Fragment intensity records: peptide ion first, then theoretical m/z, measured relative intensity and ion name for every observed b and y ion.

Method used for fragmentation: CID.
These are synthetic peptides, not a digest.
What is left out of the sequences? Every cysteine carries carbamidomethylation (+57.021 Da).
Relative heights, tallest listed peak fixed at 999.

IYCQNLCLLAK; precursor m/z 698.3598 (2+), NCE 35
<peaks>
1282.628 22 <y10+>
1249.607 84 <b10+>
1178.570 139 <b9+>
1119.565 469 <y9+>
1065.486 64 <b8+>
959.534 304 <y8+>
952.402 43 <b7+>
831.476 236 <y7+>
792.371 78 <b6+>
717.433 138 <y6+>
679.287 133 <b5+>
641.818 282 <y10++>
604.349 371 <y5+>
565.244 72 <b4+>
560.286 999 <y9++>
480.271 18 <y8++>
444.318 87 <y4+>
437.185 127 <b3+>
416.241 6 <y7++>
359.220 7 <y6++>
331.234 72 <y3+>
277.155 57 <b2+>
218.150 56 <y2+>
</peaks>

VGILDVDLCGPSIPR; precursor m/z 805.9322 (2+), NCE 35
<peaks>
1511.789 2 <y14+>
1454.767 2 <y13+>
1436.745 16 <b14+>
1341.683 130 <y12+>
1339.693 611 <b13+>
1228.599 500 <y11+>
1226.609 86 <b12+>
1139.577 11 <b11+>
1113.572 380 <y10+>
1042.524 238 <b10+>
1014.504 999 <y9+>
985.502 352 <b9+>
899.477 385 <y8+>
825.472 176 <b8+>
786.393 781 <y7+>
756.398 15 <y14++>
727.887 40 <y13++>
712.388 260 <b7+>
671.345 160 <y12++>
626.362 940 <y6+>
614.803 19 <y11++>
597.361 157 <b6+>
569.341 588 <y5+>
557.290 16 <y10++>
507.755 2 <y9++>
498.292 153 <b5+>
472.288 24 <y4+>
450.242 3 <y8++>
393.700 2 <y7++>
385.256 139 <y3+>
383.265 46 <b4+>
272.172 657 <y2+>
270.181 50 <b3+>
</peaks>

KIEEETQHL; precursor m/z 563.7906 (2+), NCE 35
<peaks>
998.479 379 <y8+>
995.479 31 <b8+>
885.395 493 <y7+>
858.420 467 <b7+>
756.352 196 <y6+>
730.362 47 <b6+>
629.314 73 <b5+>
627.310 95 <y5+>
500.271 63 <b4+>
499.743 88 <y8++>
498.267 999 <y4+>
498.243 999 <b8++>
397.219 14 <y3+>
371.229 52 <b3+>
365.685 4 <b6++>
269.161 167 <y2+>
242.186 44 <b2+>
</peaks>

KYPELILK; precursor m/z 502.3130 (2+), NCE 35
<peaks>
875.524 409 <y7+>
857.513 57 <b7+>
744.429 35 <b6+>
712.460 999 <y6+>
631.345 7 <b5+>
615.408 9 <y5+>
518.261 10 <b4+>
486.365 37 <y4+>
438.265 30 <y7++>
429.260 1 <b7++>
389.218 3 <b3+>
373.281 10 <y3+>
356.734 27 <y6++>
316.176 1 <b5++>
292.166 138 <b2+>
260.197 25 <y2+>
147.113 9 <y1+>
</peaks>

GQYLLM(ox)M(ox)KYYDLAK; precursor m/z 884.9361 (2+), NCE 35
<peaks>
1622.759 91 <b13+>
1583.785 15 <y12+>
1551.722 123 <b12+>
1438.638 337 <b11+>
1420.721 58 <y11+>
1323.611 145 <b10+>
1307.637 239 <y10+>
1194.553 335 <y9+>
1160.548 125 <b9+>
1047.518 215 <y8+>
997.485 81 <b8+>
900.483 166 <y7+>
869.390 207 <b7+>
856.425 999 <y13++>
792.396 556 <y12++>
776.365 154 <b12++>
772.388 421 <y6+>
722.354 117 <b6+>
719.823 152 <b11++>
710.864 301 <y11++>
662.309 61 <b10++>
654.322 87 <y10++>
609.324 247 <y5+>
597.780 65 <y9++>
580.778 32 <b9++>
575.319 184 <b5+>
524.263 78 <y8++>
499.246 17 <b8++>
462.235 135 <b4+>
446.261 195 <y4+>
349.151 209 <b3+>
331.234 353 <y3+>
</peaks>

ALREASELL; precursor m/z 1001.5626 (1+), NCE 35
<peaks>
930.525 33 <y8+>
870.468 380 <b8+>
817.441 105 <y7+>
757.384 999 <b7+>
661.340 12 <y6+>
628.341 96 <b6+>
541.309 37 <b5+>
532.298 5 <y5+>
470.272 105 <b4+>
461.261 4 <y4+>
374.229 2 <y3+>
341.230 94 <b3+>
</peaks>